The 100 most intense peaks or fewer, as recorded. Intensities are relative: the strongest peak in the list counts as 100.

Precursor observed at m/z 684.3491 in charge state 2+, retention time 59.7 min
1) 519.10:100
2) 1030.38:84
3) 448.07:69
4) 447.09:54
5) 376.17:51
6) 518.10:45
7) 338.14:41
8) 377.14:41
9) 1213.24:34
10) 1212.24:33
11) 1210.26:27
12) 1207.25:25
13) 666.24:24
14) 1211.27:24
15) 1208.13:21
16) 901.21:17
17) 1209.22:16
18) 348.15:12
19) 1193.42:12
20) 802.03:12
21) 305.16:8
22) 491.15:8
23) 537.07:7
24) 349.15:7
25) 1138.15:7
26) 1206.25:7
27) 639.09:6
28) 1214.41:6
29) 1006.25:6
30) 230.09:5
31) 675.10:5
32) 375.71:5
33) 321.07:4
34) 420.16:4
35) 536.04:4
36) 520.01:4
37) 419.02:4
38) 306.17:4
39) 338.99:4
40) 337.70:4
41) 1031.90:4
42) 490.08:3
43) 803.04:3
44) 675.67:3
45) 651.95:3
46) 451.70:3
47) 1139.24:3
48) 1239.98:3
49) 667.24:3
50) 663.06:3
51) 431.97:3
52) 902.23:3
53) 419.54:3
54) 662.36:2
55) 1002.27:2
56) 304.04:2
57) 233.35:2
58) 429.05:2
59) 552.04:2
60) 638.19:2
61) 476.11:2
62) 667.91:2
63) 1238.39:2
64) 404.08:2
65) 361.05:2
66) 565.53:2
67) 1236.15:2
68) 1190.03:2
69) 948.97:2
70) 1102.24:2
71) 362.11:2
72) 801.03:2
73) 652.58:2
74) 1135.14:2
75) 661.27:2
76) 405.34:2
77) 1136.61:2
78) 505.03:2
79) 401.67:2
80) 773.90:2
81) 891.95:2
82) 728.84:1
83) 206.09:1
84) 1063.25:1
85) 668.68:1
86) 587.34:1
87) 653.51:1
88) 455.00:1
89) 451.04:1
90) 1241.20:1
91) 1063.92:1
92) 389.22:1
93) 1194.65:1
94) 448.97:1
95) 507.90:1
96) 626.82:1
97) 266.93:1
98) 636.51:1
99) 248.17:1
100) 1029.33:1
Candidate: (tmtpro)-GGGYYVEYR
Probability correct: 0.95
Modified residues: a TMTpro tag on the N-terminus
Formula: C57[13C]7H91N13[15N]2O18
Precursor mass error: -0.4 ppm
Matched intensity: 33%
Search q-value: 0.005
Order not fixed by the main ion series: none
Fragment ions: b7 = 1030.38, a3 = 448.07, y6(2+) = 447.09, y2 = 338.14, b6 = 901.21, b8 = 1193.42, b5 = 802.03, b4 = 639.09, y8 = 1006.25, y2-NH3 = 321.07, b2 = 419.02, b5 13C = 803.04, b6 13C = 902.23, b3 = 476.11

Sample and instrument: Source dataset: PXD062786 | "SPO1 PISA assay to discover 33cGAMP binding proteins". Sample species: Bacillus phage SPO1. The study asks which proteins in Bacillus phage SPO1-infected cell lysate bind the bacterial immune signal 3′3′-cGAMP, as part of discovering the anti-CBASS protein Acb4. Lysates were incubated with buffer, 3′3′-cGAMP or 3′3′-cGG, heated across a temperature gradient, and the soluble proteins were compared by TMT-multiplexed proteome integral solubility alteration (PISA) proteomics. Sample conditions: material: phage-infected cell lysate; extract: soluble protein after heat treatment (PISA); multiplexed conditions: buffer control, 3′3′-cGAMP 200 µM, 3′3′-cGG 200 µM; heat gradient 48–58 °C. Peptides were generated by digestion with trypsin. The measurements used Orbitrap Eclipse as the mass spectrometer and CID for fragmentation. Expect fragment mass errors of up to 0.5 m/z.